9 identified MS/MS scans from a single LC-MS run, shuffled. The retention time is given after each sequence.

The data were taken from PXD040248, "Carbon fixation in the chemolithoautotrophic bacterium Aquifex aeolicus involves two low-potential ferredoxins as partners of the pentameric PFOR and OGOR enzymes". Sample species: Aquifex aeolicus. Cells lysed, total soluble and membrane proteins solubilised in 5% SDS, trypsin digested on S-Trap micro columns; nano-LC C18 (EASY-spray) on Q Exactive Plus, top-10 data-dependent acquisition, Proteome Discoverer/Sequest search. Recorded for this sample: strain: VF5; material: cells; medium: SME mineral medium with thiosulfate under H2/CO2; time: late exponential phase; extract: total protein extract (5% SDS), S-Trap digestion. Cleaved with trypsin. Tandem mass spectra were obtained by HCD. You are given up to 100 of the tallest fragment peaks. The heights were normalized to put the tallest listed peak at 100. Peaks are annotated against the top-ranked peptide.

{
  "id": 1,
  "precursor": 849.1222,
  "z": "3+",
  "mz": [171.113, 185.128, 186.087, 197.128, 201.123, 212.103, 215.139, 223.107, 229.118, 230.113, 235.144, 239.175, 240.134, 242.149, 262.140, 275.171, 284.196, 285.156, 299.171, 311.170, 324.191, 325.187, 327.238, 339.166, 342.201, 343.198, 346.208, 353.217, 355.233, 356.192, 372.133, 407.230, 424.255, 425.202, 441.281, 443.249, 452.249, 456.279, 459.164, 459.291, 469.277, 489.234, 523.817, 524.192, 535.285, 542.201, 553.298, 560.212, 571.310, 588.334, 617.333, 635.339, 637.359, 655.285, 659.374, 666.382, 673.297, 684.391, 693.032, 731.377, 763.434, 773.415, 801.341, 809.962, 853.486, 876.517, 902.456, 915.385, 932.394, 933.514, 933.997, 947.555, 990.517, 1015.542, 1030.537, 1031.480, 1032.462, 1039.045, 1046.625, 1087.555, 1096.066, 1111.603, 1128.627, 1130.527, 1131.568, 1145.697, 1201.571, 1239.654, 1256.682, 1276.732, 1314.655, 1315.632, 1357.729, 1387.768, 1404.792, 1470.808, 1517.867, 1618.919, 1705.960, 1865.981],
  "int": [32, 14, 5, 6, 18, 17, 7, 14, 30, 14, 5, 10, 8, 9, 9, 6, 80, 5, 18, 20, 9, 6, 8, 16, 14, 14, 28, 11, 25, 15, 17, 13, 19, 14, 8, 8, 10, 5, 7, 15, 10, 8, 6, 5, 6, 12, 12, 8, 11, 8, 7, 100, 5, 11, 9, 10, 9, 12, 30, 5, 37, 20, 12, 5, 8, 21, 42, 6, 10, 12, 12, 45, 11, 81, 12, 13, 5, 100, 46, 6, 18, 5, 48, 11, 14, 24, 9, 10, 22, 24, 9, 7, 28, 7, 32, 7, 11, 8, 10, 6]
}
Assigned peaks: {"b2": 171.11, "internal-IA": 185.13, "internal-AN": 186.09, "internal-TI-H2O": 197.13, "internal-NP": 212.10, "internal-TI": 215.14, "internal-IQ": 242.15, "y2": 262.14, "b3": 284.20, "internal-IAN": 299.17, "internal-TIQ-H2O": 325.19, "a4": 327.24, "internal-TIQ": 343.20, "b4": 355.23, "internal-PNC[Carbamidomethyl]": 372.13, "y3": 425.20, "a5": 441.28, "b5-NH3": 452.25, "internal-PNC[Carbamidomethyl]S": 459.16, "b5": 469.28, "internal-PIYD": 489.23, "y9²⁺": 523.82, "internal-PNC[Carbamidomethyl]ST": 560.21, "y5-H2O": 617.33, "y5": 635.34, "internal-PNC[Carbamidomethyl]STI": 673.30, "y6": 763.43, "y14²⁺": 809.96, "y15²⁺": 853.49, "y7": 876.52, "y8": 947.56, "y17²⁺": 990.52, "y18-NH3²⁺": 1030.54, "y18²⁺": 1039.05, "y9": 1046.63, "y19-NH3²⁺": 1087.56, "y19²⁺": 1096.07, "y10": 1145.70, "y11": 1276.73, "y12-NH3": 1387.77, "y12": 1404.79, "y13": 1517.87, "y14": 1618.92, "y15": 1705.96, "y16": 1865.98}
Rank 1: GIIANPNC[Carbamidomethyl]STIQMVVALKPIYDK [0.99]
Retention time: 133.4 min

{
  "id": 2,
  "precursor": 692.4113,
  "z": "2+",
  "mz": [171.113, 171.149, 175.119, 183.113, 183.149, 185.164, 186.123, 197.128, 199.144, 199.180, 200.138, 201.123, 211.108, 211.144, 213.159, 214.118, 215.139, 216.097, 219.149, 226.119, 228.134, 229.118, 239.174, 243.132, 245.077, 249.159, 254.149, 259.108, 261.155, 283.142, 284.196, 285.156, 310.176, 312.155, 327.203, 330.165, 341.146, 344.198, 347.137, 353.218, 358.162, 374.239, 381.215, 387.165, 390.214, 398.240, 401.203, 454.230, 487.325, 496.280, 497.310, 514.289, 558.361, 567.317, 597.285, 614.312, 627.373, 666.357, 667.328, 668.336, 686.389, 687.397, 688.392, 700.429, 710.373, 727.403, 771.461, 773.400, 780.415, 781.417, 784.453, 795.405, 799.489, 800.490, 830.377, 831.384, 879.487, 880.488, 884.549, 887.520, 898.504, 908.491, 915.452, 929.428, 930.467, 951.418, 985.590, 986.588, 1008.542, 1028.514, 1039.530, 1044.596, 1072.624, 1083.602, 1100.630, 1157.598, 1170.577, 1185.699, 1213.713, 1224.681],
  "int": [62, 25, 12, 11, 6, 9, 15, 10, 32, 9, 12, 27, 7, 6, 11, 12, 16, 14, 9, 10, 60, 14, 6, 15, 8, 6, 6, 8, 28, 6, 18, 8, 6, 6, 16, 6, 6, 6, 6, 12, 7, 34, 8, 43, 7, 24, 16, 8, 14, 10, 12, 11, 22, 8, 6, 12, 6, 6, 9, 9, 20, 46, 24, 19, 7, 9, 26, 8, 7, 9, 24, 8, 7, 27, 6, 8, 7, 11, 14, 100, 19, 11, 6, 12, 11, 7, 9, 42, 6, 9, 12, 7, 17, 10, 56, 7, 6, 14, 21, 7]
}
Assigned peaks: {"b2": 171.11, "y2": 261.16, "b3": 284.20, "internal-SLE-H2O": 312.16, "internal-VIN": 327.20, "internal-SLE": 330.17, "y3": 374.24, "b4-NH3": 381.22, "b4": 398.24, "internal-SLEA": 401.20, "y4": 487.33, "b5": 497.31, "y5": 558.36, "b6-NH3": 567.32, "y6": 687.40, "y7": 800.49, "b9-H2O": 879.49, "y8": 887.52, "y9": 986.59, "y10-NH3": 1083.60, "y10": 1100.63, "y11": 1213.71}
Rank 1: AVINVSLEAILNK [0.99]
Retention time: 133.5 min

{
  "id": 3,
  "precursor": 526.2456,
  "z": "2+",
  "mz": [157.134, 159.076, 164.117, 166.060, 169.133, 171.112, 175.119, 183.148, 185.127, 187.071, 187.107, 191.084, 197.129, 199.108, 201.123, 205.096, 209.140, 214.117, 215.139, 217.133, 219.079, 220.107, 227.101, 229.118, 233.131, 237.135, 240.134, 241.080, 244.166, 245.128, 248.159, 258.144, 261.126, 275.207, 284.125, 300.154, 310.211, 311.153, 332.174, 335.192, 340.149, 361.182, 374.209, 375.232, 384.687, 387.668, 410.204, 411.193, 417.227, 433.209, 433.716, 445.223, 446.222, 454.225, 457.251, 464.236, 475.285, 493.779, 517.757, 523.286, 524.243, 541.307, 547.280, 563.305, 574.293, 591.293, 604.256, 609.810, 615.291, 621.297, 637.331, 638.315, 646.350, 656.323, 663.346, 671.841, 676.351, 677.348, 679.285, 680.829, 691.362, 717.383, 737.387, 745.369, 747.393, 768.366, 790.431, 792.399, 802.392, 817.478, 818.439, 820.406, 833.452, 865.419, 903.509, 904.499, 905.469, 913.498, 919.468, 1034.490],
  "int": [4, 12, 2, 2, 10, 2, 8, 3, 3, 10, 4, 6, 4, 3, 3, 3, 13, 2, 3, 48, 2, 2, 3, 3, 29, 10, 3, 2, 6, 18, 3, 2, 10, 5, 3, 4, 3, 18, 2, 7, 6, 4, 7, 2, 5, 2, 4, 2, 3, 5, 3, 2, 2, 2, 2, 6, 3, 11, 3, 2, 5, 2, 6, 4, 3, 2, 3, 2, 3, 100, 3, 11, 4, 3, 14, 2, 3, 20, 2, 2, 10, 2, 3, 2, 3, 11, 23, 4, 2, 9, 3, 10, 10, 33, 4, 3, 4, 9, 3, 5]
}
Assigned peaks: {"a2": 159.08, "y1": 175.12, "b2": 187.07, "b3": 284.13, "y5²⁺": 311.15, "y3": 361.18, "y6²⁺": 384.69, "y7²⁺": 433.21, "y4": 524.24, "y5": 621.30, "y6": 768.37, "y7": 865.42}
Rank 1: GEPFPYGER [0.99]
Another precursor seems to contribute: QEVALDVESEAEKK, 3+, precursor 525.60. Ions: y2 275.21, y4 475.29, b6 656.32, y6 691.36, y7 820.41, y8 919.47
Retention time: 67.2 min

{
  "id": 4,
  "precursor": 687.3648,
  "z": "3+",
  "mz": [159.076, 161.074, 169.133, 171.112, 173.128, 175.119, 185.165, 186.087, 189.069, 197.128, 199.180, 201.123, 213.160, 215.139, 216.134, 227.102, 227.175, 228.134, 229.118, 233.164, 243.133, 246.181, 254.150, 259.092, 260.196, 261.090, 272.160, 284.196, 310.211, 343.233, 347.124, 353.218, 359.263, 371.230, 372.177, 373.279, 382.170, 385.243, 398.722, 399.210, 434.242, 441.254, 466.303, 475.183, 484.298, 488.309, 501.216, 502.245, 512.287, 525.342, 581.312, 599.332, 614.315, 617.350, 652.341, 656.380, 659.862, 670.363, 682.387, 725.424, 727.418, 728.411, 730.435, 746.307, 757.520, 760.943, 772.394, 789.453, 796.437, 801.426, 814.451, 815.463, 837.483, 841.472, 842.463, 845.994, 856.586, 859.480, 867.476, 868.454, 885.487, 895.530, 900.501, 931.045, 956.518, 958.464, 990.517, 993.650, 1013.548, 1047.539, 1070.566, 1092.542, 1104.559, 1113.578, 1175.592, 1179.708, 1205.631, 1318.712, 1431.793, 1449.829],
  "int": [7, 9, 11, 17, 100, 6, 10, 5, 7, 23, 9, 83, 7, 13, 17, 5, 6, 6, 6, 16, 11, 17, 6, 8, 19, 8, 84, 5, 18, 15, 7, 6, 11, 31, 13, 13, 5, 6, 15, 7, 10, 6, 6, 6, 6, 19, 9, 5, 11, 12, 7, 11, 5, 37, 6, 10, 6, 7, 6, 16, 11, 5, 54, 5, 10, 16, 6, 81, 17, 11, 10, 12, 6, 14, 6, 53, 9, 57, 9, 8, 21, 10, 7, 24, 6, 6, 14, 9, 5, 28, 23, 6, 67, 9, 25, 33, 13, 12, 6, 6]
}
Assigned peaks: {"internal-AGG": 186.09, "b2": 216.13, "y2": 246.18, "internal-PVI": 310.21, "y3": 359.26, "internal-EIE": 372.18, "b8-H2O²⁺": 398.72, "b8-NH3²⁺": 399.21, "b9-H2O²⁺": 434.24, "internal-PVIM": 441.25, "y4": 488.31, "internal-EIEE": 501.22, "internal-PVIMA": 512.29, "b5": 525.34, "y5-H2O": 599.33, "y5": 617.35, "b6": 656.38, "b7": 727.42, "y6": 730.44, "b8-H2O": 796.44, "b8": 814.45, "y7-H2O": 841.47, "y7": 859.48, "b9-H2O": 867.48, "b9-NH3": 868.45, "b9": 885.49, "b10": 956.52, "y8": 990.52, "b11": 1013.55, "y9": 1047.54, "b12": 1070.57, "y10": 1104.56, "y11": 1175.59}
Rank 1: SKPVIMASAAGGMEIEEIVK [0.99]
Another precursor seems to contribute: TVAVIGAGNVGEHVASLILLK, 3+, precursor 687.74. Ions: b2 201.12, y2 260.20, b3 272.16, b4 371.23, y3 373.28, y7 757.52, y8 856.59, y9 993.65, y11 1179.71, b13 1205.63
Retention time: 141.3 min

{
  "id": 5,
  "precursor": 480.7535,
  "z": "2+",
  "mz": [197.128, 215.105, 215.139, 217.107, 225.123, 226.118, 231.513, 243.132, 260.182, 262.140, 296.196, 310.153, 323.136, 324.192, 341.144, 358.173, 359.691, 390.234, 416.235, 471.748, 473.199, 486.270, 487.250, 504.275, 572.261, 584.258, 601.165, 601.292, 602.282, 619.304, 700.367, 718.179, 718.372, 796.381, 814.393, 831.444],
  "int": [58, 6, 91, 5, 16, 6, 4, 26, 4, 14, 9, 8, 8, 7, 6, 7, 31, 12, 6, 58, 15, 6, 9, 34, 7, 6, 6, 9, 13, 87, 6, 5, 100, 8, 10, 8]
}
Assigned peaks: {"a2": 215.14, "b2-H2O": 225.12, "b2": 243.13, "y2": 262.14, "y5²⁺": 310.15, "b3-H2O": 324.19, "internal-DNK": 358.17, "y6²⁺": 359.69, "y3": 390.23, "y7²⁺": 416.24, "p-H2O²⁺": 471.75, "internal-DNKD": 473.20, "y4-H2O": 486.27, "y4-NH3": 487.25, "y4": 504.28, "y5-H2O": 601.29, "y5-NH3": 602.28, "y5": 619.30, "y6-H2O": 700.37, "y6": 718.37, "b7-H2O": 796.38, "b7": 814.39, "y7": 831.44}
Rank 1: ELVDNKDK [0.99]
Retention time: 13.2 min

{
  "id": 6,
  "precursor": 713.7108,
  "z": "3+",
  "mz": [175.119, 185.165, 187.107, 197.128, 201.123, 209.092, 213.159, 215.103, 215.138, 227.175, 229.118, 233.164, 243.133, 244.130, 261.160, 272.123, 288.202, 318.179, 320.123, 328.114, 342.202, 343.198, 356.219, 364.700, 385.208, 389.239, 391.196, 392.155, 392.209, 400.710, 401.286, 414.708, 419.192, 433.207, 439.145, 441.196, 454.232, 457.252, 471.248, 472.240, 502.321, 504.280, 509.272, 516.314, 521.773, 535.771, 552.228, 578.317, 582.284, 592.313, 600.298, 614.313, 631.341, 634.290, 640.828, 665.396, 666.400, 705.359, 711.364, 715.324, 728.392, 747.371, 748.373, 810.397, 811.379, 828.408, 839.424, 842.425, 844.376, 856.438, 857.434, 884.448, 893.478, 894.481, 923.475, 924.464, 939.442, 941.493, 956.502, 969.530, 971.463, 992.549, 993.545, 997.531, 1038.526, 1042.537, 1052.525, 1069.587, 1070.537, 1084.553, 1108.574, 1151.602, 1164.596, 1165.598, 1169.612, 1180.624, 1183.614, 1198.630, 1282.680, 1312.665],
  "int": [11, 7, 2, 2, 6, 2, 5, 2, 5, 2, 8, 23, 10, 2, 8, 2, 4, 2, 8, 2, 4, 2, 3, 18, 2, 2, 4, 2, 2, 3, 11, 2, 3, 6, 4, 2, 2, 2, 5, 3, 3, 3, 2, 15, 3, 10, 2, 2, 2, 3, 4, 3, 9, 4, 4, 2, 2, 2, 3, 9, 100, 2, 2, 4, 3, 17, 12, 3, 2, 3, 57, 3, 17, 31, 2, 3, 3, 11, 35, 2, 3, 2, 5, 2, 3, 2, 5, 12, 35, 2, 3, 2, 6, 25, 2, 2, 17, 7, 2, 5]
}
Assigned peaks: {"y1": 175.12, "internal-LV-CO": 185.17, "a2": 187.11, "internal-DL-CO": 201.12, "internal-LV": 213.16, "b2": 215.10, "internal-LE-CO": 215.14, "internal-LL": 227.18, "internal-DL": 229.12, "internal-LE": 243.13, "internal-DK": 244.13, "y2": 288.20, "internal-PDD": 328.11, "internal-DLL": 342.20, "b3": 343.20, "internal-LLE": 356.22, "y6²⁺": 364.70, "y3": 401.29, "b7²⁺": 414.71, "internal-VEPD": 441.20, "b4-H2O": 454.23, "b8²⁺": 471.25, "b4": 472.24, "y4": 516.31, "b9²⁺": 535.77, "b5-H2O": 582.28, "b10²⁺": 592.31, "b5": 600.30, "y5-NH3": 614.31, "y5": 631.34, "y6-NH3": 711.36, "b6": 715.32, "y6": 728.39, "b7-H2O": 810.40, "b7-NH3": 811.38, "b7": 828.41, "y7-H2O": 839.42, "y7": 857.43, "b8-H2O": 923.48, "b8-NH3": 924.46, "b8": 941.49, "y8": 956.50, "a9": 1042.54, "b9-H2O": 1052.53, "y9": 1069.59, "b9": 1070.54, "b10-H2O": 1165.60, "y10-H2O": 1180.62, "b10": 1183.61, "y10": 1198.63, "b11": 1282.68}
Rank 1: VDKEQDLLELVEPDDLIR [0.99]
Another precursor seems to contribute: LFGDVPMYIELK, 2+, precursor 712.88. Ions: b2 261.16, b3 318.18, y3 389.24, b4 433.21, y4 502.32, y7 893.48, y8 992.55, y10 1164.60
Retention time: 136.1 min

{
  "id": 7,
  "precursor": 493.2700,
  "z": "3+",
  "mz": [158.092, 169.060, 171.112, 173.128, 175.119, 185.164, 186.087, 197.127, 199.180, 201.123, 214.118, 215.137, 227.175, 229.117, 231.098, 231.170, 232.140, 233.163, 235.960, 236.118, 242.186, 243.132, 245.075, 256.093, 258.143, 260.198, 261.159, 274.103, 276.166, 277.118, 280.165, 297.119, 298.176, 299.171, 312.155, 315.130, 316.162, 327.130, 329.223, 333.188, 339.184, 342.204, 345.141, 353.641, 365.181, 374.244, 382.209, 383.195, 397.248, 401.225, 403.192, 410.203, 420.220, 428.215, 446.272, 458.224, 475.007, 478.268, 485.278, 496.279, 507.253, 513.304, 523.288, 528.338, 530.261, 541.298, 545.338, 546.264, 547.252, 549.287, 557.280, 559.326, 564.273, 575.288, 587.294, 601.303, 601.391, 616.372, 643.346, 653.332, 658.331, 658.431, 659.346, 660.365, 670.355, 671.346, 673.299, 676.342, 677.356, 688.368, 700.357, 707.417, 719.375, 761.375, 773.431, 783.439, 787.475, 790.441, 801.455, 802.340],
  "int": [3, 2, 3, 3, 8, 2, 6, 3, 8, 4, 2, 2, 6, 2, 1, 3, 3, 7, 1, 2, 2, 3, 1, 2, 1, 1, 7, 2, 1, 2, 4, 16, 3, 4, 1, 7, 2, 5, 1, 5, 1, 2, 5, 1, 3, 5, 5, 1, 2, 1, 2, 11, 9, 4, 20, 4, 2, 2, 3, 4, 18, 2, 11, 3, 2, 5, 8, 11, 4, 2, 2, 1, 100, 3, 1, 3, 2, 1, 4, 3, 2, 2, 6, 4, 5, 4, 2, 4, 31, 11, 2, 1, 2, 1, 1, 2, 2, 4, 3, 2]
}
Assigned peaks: {"y1-NH3": 158.09, "b2-H2O": 169.06, "internal-IG": 171.11, "y1": 175.12, "internal-GQ": 186.09, "internal-LL-CO": 199.18, "internal-LL": 227.18, "y2": 232.14, "internal-LF-CO": 233.16, "internal-IGS": 258.14, "internal-LF": 261.16, "b3-H2O": 297.12, "internal-GQL": 299.17, "b3": 315.13, "y3-NH3": 316.16, "y3": 333.19, "y7²⁺": 339.18, "internal-LLF": 374.24, "y4-NH3": 403.19, "b4-H2O": 410.20, "y4": 420.22, "b4": 428.22, "y5": 507.25, "a5": 513.30, "b5-H2O": 523.29, "b5": 541.30, "y6-H2O": 546.26, "y6-NH3": 547.25, "y6": 564.27, "y7-H2O": 659.35, "b6-H2O": 670.36, "y7": 677.36, "b6": 688.37, "b7-H2O": 783.44, "y8": 790.44, "b7": 801.46}
Rank 1: EGQLLFLIGSSTGR [0.99]
Retention time: 132.5 min

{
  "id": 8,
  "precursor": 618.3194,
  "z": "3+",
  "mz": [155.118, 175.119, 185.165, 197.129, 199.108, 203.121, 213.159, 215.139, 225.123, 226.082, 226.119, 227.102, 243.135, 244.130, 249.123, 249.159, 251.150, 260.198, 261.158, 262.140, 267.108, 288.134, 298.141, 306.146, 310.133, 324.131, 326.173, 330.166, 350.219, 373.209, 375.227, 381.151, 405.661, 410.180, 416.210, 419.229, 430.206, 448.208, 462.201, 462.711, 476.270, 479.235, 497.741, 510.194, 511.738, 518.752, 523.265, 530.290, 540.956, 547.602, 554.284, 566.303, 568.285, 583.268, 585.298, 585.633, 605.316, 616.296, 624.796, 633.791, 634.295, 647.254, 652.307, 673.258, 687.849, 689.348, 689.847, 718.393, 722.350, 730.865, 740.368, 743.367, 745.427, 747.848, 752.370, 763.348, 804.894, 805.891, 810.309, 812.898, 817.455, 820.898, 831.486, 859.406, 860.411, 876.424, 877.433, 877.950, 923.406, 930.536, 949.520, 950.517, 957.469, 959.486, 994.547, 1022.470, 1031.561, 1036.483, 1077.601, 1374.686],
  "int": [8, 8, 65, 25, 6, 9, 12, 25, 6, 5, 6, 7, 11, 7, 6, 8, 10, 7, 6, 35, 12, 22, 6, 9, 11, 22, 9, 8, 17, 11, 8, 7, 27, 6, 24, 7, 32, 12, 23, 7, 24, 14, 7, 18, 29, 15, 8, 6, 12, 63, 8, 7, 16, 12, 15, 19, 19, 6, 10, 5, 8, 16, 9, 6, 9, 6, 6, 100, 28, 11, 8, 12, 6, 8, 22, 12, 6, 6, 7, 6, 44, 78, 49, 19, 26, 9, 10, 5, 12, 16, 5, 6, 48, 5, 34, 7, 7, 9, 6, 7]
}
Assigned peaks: {"a2": 185.17, "internal-TL-H2O": 197.13, "b2": 213.16, "internal-TL": 215.14, "internal-IE-H2O": 225.12, "internal-IE": 243.14, "y2-H2O": 244.13, "internal-IH": 251.15, "y2": 262.14, "internal-HE": 267.11, "internal-TLD": 330.17, "b3": 350.22, "y3": 375.23, "internal-HEN": 381.15, "b7²⁺": 430.21, "y4": 476.27, "internal-HENE": 510.19, "b8²⁺": 511.74, "y13³⁺": 547.60, "y9²⁺": 566.30, "b9²⁺": 568.29, "y14³⁺": 585.30, "y14³⁺ iso1": 585.63, "y5": 605.32, "y11²⁺": 687.85, "b11²⁺": 689.35, "b11²⁺ iso1": 689.85, "y6": 718.39, "b6": 722.35, "b12-H2O²⁺": 730.87, "y12-H2O²⁺": 743.37, "y12²⁺": 752.37, "y13²⁺": 820.90, "y7": 831.49, "b7": 859.41, "y14²⁺": 877.43, "y8": 994.55, "b8": 1022.47, "y11": 1374.69}
Rank 1: VIHENEHYIIETLDK [0.99]
Retention time: 89.7 min

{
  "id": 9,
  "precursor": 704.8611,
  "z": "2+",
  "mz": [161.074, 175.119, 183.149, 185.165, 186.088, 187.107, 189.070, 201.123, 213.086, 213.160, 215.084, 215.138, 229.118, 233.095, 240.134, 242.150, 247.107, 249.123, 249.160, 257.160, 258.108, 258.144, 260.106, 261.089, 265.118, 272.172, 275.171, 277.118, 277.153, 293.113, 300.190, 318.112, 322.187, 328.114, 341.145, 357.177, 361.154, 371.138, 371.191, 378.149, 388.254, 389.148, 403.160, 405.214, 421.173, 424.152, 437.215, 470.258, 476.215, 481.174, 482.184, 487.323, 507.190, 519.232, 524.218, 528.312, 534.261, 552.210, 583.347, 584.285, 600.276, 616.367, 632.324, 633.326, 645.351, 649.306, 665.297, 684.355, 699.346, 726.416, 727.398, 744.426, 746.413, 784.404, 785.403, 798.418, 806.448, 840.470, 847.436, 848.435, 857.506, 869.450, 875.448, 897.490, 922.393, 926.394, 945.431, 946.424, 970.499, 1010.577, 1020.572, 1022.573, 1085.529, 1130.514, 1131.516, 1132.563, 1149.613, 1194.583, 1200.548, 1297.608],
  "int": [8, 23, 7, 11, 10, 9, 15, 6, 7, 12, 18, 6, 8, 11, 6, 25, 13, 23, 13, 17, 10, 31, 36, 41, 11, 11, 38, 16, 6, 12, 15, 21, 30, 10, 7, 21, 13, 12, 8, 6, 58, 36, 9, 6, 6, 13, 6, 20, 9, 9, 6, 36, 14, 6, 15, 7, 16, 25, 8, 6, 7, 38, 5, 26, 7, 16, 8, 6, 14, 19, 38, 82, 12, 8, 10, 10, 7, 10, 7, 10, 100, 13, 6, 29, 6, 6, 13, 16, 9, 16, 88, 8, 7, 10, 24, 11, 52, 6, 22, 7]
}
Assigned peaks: {"internal-GM-CO": 161.07, "internal-VI-CO": 185.17, "internal-GM": 189.07, "internal-EV-CO": 201.12, "internal-VI": 213.16, "internal-EV": 229.12, "internal-ME-CO": 233.10, "internal-IQ": 242.15, "internal-YI-CO": 249.16, "y2-H2O": 257.16, "internal-QE": 258.11, "y2-NH3": 258.14, "b3": 260.11, "internal-ME": 261.09, "internal-EY-CO": 265.12, "y2": 275.17, "internal-YI": 277.15, "internal-EY": 293.11, "internal-GME": 318.11, "internal-QEV": 357.18, "a4": 361.15, "b4-H2O": 371.14, "internal-IQE": 371.19, "y3": 388.25, "b4": 389.15, "internal-YIQ": 405.21, "internal-MEY": 424.15, "internal-IQEV": 470.26, "internal-GMEY": 481.17, "y4": 487.32, "a5": 524.22, "b5": 552.21, "y5": 616.37, "b6": 665.30, "y6-H2O": 726.42, "y6-NH3": 727.40, "y6": 744.43, "y7": 857.51, "b8": 922.39, "y8": 1020.57, "y9": 1149.61}
Rank 1: AGMEYIQEVIQK [0.99]
Retention time: 117.1 min